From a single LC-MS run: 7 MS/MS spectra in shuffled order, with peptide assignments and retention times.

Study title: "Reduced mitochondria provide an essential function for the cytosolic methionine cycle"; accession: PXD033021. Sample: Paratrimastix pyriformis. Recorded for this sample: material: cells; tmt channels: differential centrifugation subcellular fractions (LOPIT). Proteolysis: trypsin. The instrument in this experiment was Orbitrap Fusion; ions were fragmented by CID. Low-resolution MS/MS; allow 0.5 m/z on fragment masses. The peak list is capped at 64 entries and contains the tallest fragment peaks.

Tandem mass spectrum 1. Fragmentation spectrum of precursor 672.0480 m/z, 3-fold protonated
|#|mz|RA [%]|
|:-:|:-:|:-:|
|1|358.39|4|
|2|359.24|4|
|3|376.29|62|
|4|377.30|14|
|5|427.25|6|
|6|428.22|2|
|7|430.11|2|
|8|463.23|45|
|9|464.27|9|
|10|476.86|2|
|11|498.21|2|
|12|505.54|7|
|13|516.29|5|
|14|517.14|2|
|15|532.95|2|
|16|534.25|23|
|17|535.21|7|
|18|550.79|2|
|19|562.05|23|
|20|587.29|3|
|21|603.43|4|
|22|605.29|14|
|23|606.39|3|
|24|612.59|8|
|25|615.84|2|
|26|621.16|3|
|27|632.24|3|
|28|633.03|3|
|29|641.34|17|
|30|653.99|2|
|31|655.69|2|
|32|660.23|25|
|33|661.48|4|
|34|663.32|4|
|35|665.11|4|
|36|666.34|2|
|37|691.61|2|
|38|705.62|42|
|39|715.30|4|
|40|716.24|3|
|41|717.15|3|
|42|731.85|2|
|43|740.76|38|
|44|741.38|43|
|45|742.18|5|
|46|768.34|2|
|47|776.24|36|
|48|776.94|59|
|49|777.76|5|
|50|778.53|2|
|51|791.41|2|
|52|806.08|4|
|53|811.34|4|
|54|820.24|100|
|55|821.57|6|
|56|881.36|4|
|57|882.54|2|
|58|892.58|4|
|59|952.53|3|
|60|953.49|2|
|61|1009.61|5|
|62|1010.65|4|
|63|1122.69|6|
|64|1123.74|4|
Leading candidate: [+229.1629]-YVEFLAGITDAAASK[+229.1629] (confidence 0.99)
Explained peaks: [(376.29, "y1"), (377.30, "y1 13C"), (463.23, "y2"), (516.29, "y3-H2O"), (534.25, "y3"), (535.21, "y3 13C"), (562.05, "b8++"), (587.29, "y4-H2O"), (605.29, "y4"), (606.39, "y4 13C"), (705.62, "b11++"), (741.38, "b12++"), (768.34, "b4"), (776.24, "b13++"), (791.41, "y6"), (820.24, "b14++"), (881.36, "b5"), (882.54, "b5 13C"), (892.58, "y7"), (952.53, "b6"), (953.49, "b6 13C"), (1009.61, "b7"), (1010.65, "b7 13C"), (1122.69, "b8"), (1123.74, "b8 13C")]
Elution time: 144.1 minutes

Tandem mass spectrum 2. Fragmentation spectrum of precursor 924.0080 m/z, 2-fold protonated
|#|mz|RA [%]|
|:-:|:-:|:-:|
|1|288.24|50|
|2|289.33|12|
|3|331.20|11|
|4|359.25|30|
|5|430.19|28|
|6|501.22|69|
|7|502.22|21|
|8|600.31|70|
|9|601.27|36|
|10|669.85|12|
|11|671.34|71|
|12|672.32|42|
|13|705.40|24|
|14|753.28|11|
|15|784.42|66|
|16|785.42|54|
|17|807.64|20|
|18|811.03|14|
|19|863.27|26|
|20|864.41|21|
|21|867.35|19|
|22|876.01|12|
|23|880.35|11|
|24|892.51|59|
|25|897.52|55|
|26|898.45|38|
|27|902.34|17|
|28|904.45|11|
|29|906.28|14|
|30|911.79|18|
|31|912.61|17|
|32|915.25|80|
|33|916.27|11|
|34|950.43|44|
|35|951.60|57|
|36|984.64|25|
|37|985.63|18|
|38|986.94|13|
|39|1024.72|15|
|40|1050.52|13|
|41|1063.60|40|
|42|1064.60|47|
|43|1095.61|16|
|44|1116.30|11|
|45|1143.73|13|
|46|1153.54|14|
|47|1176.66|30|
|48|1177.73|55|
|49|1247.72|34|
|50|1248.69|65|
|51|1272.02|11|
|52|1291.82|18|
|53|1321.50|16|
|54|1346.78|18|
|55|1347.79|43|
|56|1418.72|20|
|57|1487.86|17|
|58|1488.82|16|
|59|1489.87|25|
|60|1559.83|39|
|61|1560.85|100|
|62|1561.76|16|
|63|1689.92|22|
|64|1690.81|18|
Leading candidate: [+229.1629]-EAAVALLSGTGASSDLR (confidence 0.99)
Explained peaks: [(288.24, "y2"), (331.20, "a1"), (359.25, "b1"), (430.19, "b2"), (501.22, "b3"), (502.22, "b3 13C"), (600.31, "b4"), (601.27, "b4 13C"), (671.34, "b5"), (705.40, "y7"), (784.42, "b6"), (863.27, "y9"), (897.52, "b7"), (898.45, "b7 13C"), (915.25, "precursor-H2O++"), (950.43, "y10"), (984.64, "b8"), (985.63, "b8 13C"), (1063.60, "y11"), (1176.66, "y12"), (1247.72, "y13"), (1346.78, "y14"), (1488.82, "y16"), (1559.83, "b15")]
Elution time: 107.5 minutes

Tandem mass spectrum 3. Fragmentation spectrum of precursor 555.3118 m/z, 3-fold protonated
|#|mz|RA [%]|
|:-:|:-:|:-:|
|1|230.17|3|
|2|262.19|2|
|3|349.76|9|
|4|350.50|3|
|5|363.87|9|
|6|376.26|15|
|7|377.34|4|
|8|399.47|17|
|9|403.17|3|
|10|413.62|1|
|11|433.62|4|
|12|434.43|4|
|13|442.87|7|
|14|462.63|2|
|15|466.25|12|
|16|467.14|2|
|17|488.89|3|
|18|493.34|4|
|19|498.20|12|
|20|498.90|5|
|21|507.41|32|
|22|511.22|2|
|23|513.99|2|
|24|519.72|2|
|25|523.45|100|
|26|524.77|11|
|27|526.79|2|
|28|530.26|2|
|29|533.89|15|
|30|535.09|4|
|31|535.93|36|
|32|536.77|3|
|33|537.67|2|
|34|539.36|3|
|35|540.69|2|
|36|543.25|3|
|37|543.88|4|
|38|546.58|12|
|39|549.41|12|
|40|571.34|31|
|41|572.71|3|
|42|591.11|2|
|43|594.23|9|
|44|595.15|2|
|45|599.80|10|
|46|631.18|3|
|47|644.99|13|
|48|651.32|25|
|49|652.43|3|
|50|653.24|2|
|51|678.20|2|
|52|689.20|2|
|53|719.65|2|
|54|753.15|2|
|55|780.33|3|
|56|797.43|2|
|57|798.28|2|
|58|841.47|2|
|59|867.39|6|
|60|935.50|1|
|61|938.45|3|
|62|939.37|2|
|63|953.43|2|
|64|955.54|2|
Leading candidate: [+229.1629]-VHPYASEGAFK[+229.1629] (confidence 0.99)
Explained peaks: [(262.19, "y2++"), (363.87, "b4++"), (376.26, "y1"), (377.34, "y1 13C"), (399.47, "b5++"), (442.87, "b6++"), (466.25, "b2"), (467.14, "b2 13C"), (498.20, "b7-H2O++"), (507.41, "b7++"), (523.45, "y2"), (535.93, "b8++"), (549.41, "precursor-H2O+++"), (571.34, "b9++"), (594.23, "y3"), (595.15, "y3 13C"), (599.80, "y9++"), (644.99, "b10++"), (651.32, "y4"), (652.43, "y4 13C"), (780.33, "y5"), (797.43, "b5"), (867.39, "y6"), (938.45, "y7"), (939.37, "y7 13C")]
Elution time: 64.7 minutes

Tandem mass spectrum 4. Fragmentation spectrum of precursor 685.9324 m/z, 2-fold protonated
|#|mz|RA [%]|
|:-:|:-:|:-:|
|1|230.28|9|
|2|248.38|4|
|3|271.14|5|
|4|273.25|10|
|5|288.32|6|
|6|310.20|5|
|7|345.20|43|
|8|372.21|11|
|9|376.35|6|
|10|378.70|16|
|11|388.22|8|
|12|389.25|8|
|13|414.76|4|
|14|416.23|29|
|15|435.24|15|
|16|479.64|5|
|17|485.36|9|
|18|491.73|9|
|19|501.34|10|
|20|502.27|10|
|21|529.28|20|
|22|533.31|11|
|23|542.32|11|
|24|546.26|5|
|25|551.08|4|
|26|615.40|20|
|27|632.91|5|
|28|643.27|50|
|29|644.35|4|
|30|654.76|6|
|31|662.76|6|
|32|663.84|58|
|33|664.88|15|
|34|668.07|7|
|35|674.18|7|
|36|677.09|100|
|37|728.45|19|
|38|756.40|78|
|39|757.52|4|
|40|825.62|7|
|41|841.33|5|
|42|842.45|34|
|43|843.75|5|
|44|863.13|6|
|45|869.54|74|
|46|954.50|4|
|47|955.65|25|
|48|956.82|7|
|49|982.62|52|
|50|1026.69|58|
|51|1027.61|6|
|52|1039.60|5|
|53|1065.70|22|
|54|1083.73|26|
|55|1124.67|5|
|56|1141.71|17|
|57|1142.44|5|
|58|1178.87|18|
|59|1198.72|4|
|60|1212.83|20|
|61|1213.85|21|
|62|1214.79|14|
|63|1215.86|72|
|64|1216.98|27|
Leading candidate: [+229.1629]-DALNLLLTLR (confidence 0.99)
Explained peaks: [(271.14, "y2-NH3"), (288.32, "y2"), (345.20, "b1"), (372.21, "y3-NH3"), (388.22, "a2"), (389.25, "y3"), (416.23, "b2"), (485.36, "y4-NH3"), (501.34, "a3"), (502.27, "y4"), (529.28, "b3"), (615.40, "y5 or a4"), (643.27, "b4"), (644.35, "b4 13C"), (677.09, "precursor-H2O++"), (728.45, "y6"), (756.40, "b5"), (757.52, "b5 13C"), (842.45, "y7"), (869.54, "b6"), (955.65, "y8"), (956.82, "y8 13C"), (982.62, "b7"), (1026.69, "y9"), (1027.61, "y9 13C"), (1065.70, "b8-H2O"), (1083.73, "b8")]
Elution time: 145.1 minutes

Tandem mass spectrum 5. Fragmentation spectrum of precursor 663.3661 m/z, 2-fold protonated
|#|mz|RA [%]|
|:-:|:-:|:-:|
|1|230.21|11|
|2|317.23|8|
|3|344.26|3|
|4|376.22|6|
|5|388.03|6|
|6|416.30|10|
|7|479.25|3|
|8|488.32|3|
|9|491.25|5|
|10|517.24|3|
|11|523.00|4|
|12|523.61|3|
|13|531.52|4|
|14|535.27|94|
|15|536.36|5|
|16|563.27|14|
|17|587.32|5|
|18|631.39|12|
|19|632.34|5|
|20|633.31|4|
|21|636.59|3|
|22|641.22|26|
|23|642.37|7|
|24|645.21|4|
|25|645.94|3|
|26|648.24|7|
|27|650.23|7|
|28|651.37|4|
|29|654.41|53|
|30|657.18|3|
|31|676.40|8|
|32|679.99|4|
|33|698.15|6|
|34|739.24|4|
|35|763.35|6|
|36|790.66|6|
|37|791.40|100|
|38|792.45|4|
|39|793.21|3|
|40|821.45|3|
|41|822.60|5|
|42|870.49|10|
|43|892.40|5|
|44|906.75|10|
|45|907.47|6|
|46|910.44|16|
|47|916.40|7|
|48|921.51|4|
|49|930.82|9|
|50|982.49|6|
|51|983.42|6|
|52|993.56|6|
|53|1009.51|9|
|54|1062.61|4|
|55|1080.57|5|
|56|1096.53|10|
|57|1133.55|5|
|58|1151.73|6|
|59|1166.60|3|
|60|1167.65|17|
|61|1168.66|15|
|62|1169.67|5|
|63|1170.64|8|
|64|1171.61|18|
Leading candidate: [+229.1629]-SVFLDTTSAR (confidence 0.99)
Explained peaks: [(317.23, "b1"), (416.30, "b2"), (517.24, "y5-H2O"), (535.27, "y5"), (536.36, "y5 13C"), (563.27, "b3"), (650.23, "y6"), (651.37, "y6 13C"), (654.41, "precursor-H2O++"), (676.40, "b4"), (763.35, "y7"), (791.40, "b5"), (792.45, "b5 13C"), (910.44, "y8"), (993.56, "b7"), (1009.51, "y9"), (1062.61, "b8-H2O"), (1080.57, "b8"), (1133.55, "b9-H2O"), (1151.73, "b9")]
Elution time: 80.5 minutes

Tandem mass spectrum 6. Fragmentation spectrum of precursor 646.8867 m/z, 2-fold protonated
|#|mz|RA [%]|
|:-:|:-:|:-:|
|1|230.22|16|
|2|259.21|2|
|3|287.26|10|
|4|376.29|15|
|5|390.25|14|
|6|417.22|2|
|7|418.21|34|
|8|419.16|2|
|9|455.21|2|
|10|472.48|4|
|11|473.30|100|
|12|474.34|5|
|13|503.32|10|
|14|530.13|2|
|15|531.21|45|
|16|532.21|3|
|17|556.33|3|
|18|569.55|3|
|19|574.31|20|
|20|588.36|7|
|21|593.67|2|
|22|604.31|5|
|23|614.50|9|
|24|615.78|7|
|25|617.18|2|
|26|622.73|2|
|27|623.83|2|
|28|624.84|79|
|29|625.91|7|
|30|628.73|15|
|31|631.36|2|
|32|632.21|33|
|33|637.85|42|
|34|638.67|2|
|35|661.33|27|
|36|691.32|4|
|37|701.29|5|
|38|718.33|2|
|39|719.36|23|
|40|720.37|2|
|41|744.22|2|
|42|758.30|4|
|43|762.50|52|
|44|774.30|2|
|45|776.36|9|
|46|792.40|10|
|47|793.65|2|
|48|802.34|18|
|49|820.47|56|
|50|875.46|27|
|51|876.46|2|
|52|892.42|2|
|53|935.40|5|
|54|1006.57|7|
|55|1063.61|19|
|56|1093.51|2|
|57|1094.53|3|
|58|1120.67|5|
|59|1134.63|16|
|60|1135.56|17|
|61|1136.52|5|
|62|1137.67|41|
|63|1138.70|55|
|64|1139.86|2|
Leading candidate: [+229.1629]-GMLTSTPK[+229.1629] (confidence 0.99)
Explained peaks: [(287.26, "b1"), (376.29, "y1"), (390.25, "a2"), (418.21, "b2"), (419.16, "b2 13C"), (473.30, "y2"), (474.34, "y2 13C"), (503.32, "a3"), (531.21, "b3"), (532.21, "b3 13C"), (556.33, "y3-H2O"), (574.31, "y3"), (604.31, "a4"), (632.21, "b4"), (637.85, "precursor-H2O++"), (661.33, "y4"), (691.32, "a5"), (701.29, "b5-H2O"), (719.36, "b5"), (720.37, "b5 13C"), (762.50, "y5"), (792.40, "a6"), (802.34, "b6-H2O"), (820.47, "b6"), (875.46, "y6"), (876.46, "y6 13C"), (1006.57, "y7")]
Elution time: 69.5 minutes

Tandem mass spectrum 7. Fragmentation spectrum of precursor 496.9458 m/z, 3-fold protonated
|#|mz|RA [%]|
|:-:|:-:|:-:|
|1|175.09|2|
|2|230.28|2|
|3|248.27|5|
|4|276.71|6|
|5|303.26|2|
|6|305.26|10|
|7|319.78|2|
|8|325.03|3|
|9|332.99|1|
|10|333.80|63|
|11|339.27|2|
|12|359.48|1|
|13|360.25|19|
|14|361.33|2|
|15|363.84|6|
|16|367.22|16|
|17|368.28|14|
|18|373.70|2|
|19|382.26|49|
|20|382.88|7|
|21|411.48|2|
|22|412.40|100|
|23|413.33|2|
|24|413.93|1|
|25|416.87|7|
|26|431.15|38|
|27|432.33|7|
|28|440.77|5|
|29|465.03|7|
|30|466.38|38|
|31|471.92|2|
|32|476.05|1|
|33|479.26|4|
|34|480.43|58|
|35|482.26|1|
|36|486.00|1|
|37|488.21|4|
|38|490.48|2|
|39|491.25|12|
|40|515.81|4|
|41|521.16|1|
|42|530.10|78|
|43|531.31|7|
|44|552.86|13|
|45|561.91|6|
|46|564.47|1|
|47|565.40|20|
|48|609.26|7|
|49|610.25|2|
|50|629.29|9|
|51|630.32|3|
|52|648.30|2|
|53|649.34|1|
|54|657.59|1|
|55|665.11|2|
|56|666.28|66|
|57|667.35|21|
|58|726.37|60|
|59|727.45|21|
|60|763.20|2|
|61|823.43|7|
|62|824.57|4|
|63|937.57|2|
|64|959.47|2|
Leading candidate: [+229.1629]-HQGGGPPVVAGQR (confidence 0.99)
Explained peaks: [(248.27, "b2++"), (276.71, "b3++"), (305.26, "b4++"), (333.80, "b5++"), (360.25, "y3"), (361.33, "y3 13C"), (363.84, "y7++"), (367.22, "b1"), (382.26, "b6++"), (412.40, "y8++"), (431.15, "y4"), (432.33, "y4 13C"), (440.77, "y9++"), (480.43, "b8++"), (491.25, "precursor-H2O+++"), (530.10, "b9++ or y5"), (552.86, "y12-H2O++"), (561.91, "y12++"), (565.40, "b10++"), (609.26, "b4"), (610.25, "b4 13C"), (629.29, "y6"), (630.32, "y6 13C"), (666.28, "b5"), (667.35, "b5 13C"), (726.37, "y7"), (727.45, "y7 13C"), (823.43, "y8"), (824.57, "y8 13C"), (959.47, "b8")]
Elution time: 34.2 minutes